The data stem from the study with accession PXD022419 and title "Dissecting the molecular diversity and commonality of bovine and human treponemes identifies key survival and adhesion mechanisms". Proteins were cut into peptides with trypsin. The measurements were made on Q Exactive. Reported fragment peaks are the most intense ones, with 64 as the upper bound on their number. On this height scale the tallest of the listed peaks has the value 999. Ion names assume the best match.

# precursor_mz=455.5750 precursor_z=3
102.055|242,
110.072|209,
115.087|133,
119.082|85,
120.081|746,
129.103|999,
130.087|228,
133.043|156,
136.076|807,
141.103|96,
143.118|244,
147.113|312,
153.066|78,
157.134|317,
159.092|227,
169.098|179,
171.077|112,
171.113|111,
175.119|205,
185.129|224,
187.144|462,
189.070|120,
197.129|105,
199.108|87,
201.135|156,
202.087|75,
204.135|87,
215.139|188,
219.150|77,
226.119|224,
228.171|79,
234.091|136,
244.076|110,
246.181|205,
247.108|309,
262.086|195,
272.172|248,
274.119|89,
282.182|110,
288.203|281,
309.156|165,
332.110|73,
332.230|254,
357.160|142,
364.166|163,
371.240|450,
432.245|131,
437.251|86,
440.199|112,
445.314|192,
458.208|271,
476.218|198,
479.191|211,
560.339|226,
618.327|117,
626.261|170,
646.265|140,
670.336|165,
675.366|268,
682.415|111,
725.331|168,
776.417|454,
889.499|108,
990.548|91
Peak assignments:
129.103: y1-18
130.087: y1-17
133.043: a1
147.113: y1
234.091: a2
244.076: b2-18
262.086: b2
332.110: int TDD
332.230: y2
357.160: b3-18
445.314: y3
458.208: b4-18
476.218: b4
560.339: y4
675.366: y5
776.417: y6
889.499: y7
990.548: y8
Putative peptide: C(cam)TITLTDDLK(cam)K
ID confidence: favoured, 75%